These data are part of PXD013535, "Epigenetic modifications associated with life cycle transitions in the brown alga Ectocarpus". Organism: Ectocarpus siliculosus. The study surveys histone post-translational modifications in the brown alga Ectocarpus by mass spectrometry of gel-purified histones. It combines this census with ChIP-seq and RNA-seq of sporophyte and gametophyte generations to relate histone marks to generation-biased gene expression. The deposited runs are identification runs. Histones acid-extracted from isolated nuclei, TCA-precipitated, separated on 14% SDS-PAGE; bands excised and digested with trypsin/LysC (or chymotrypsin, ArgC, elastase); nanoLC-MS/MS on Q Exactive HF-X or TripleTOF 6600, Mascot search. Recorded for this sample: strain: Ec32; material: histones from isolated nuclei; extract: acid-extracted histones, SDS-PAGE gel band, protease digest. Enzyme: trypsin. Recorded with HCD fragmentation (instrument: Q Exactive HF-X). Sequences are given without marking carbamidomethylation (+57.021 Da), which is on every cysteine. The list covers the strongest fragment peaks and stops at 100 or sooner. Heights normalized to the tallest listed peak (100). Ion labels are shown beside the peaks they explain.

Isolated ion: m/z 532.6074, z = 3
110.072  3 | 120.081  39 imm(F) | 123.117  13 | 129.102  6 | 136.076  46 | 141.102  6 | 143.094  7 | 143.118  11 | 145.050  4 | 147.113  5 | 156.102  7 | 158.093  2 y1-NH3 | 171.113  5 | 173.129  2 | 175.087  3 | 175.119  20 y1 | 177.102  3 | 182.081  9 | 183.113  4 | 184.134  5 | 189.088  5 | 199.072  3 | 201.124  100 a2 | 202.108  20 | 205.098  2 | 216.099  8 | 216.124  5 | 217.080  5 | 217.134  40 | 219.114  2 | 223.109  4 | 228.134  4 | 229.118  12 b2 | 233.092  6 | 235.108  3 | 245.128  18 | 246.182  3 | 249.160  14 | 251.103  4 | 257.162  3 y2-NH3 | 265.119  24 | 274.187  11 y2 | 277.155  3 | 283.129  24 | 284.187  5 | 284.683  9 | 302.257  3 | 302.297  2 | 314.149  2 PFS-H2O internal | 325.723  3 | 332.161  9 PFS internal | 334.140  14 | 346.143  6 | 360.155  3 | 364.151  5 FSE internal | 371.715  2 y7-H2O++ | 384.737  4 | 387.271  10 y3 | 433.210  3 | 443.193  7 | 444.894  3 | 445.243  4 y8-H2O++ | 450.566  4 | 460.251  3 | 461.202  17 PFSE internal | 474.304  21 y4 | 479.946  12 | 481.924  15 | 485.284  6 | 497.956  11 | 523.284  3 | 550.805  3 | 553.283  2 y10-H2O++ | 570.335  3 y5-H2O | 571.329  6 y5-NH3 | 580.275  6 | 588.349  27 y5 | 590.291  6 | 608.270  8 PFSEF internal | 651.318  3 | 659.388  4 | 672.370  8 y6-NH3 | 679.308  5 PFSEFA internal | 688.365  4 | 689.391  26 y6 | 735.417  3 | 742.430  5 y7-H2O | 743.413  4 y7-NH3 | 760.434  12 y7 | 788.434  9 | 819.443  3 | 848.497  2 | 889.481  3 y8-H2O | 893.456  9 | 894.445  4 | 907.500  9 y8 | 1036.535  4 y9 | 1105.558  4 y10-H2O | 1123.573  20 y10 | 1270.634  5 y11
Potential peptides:
  DIPFSEFATNSLVR (99%)
Modifications: none; Elemental formula: C72H110N18O23; Monoisotopic mass: 1594.7991 Da; Backbone bonds with an ion: 12 of 13; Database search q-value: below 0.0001; Protein's organism: Ectocarpus siliculosus; Order taken from the database: D1-I2